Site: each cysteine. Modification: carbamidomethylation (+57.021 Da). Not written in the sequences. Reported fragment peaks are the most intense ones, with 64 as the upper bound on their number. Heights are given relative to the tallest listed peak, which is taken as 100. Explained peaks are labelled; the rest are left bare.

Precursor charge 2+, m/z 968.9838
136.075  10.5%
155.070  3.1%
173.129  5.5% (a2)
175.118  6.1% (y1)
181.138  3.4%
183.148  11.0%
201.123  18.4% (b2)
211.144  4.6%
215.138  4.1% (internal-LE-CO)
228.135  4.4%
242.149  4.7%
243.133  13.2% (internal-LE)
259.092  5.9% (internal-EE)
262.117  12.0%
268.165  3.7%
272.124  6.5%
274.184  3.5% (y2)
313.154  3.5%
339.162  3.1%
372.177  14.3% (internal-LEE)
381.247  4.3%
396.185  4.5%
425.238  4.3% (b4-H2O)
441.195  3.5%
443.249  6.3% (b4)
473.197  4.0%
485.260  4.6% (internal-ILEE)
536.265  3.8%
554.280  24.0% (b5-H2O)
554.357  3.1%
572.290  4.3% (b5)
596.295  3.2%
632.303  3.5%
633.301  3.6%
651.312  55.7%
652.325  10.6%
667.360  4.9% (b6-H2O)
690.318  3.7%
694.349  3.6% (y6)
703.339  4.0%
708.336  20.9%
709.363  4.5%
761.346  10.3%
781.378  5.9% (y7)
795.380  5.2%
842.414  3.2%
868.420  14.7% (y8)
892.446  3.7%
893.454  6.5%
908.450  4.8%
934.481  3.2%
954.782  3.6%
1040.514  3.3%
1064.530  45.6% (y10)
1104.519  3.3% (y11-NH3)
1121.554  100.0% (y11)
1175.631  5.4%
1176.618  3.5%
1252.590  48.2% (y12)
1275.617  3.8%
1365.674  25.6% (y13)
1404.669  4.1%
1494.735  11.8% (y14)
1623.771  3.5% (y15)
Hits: {"SILEELMGPVSSGFSEVR": "secure, 99%"}
Modifications: none
Molecular formula: C84H137N21O29S
Explained intensity: 59%
Organism: Homo sapiens
Precursor neutral mass: 1935.953 Da

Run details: The biological material was derived from Homo sapiens. Recorded for this sample: run type: fraction series; material: primary fibroblasts, quiescent; genotype: mixed 1:1: Atg5 knockout and wild type with vector; method: SILAC 13C6 Arg/Lys heavy (wild type) vs light (Atg5-/-), high-pH fractionation, Q Exactive; silac mix: heavy wild type plus vector, light Atg5-/-; fraction: fraction 6. Peptides were fragmented with HCD.